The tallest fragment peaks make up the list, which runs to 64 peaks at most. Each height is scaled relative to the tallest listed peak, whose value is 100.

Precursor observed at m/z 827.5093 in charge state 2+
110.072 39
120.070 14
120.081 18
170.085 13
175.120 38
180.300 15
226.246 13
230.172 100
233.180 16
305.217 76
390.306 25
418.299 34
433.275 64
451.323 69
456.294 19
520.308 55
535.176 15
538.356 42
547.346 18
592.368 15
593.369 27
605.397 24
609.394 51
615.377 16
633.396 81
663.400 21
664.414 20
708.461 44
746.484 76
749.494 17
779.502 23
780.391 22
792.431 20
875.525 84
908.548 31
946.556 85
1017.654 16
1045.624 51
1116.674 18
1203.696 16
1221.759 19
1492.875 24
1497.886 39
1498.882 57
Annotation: 946.556 is b6 | 875.525 is b5 | 633.396 is b3 | 746.484 is b4 | 305.217 is intact tag | 451.323 is y1 | 433.275 is b1 | 520.308 is b2 | 609.394 is y3 | 1045.624 is b7 | 708.461 is y4 | 538.356 is y2 | 908.548 is y6 | 605.397 is a3 | 779.502 is y5 | 1221.759 is y9 | 1116.674 is b8 | 1203.696 is b9 | 615.377 is b3-18 | 592.368 is y3-17
Possible sequences:
1. (+304.21)-QSLLEAVASK(+304.21), probability 99%
Mods: a TMTpro tag on the N-terminus and a TMTpro tag on K10
Precursor error: +5.0 ppm
Matched intensity: 59%
Protein match: Trafficking protein particle complex subunit 12 (Trappc12, Q8K2L8)
Protein positions: 775-784
Organism: Mus musculus
Measured neutral mass: 1653.004 Da
Residues the ladder does not order: none

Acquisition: Species of origin: Mus musculus. Recorded for this sample: material: medial prefrontal cortex. Proteins were subjected to digestion with trypsin. Which instrument? Orbitrap Fusion Lumos.